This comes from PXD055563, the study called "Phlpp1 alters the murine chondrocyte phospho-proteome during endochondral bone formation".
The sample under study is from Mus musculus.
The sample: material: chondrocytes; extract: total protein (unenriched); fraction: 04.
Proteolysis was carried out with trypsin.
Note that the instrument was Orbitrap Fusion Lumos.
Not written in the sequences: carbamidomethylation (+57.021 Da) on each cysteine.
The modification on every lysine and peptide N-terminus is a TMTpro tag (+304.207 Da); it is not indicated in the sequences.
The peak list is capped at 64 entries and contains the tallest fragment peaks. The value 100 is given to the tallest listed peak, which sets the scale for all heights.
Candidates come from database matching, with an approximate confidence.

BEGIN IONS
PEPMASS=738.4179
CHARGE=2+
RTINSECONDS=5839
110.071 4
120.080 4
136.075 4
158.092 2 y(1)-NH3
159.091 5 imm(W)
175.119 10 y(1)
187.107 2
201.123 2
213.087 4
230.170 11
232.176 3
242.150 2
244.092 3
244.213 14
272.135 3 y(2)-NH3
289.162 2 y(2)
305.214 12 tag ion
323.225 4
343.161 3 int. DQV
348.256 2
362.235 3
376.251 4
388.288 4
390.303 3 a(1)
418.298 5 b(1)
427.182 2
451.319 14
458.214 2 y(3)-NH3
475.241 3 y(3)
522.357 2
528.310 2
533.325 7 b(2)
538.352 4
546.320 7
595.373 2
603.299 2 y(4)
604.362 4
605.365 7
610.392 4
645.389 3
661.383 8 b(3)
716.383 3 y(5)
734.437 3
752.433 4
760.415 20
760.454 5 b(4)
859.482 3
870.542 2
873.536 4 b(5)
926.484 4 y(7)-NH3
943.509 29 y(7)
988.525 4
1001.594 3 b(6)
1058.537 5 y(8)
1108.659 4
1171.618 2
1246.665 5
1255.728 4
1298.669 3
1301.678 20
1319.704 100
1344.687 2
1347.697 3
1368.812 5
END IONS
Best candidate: LDQVLQWNR (0.99)
Molecular formula: C60[13C]7H107N17[15N]2O18
Calculated mass: 1474.8217 Da
Precursor mass error: -0.3 ppm
Protein: Extended synaptotagmin-1 (Esyt1, Q3U7R1)
Protein positions: 448-456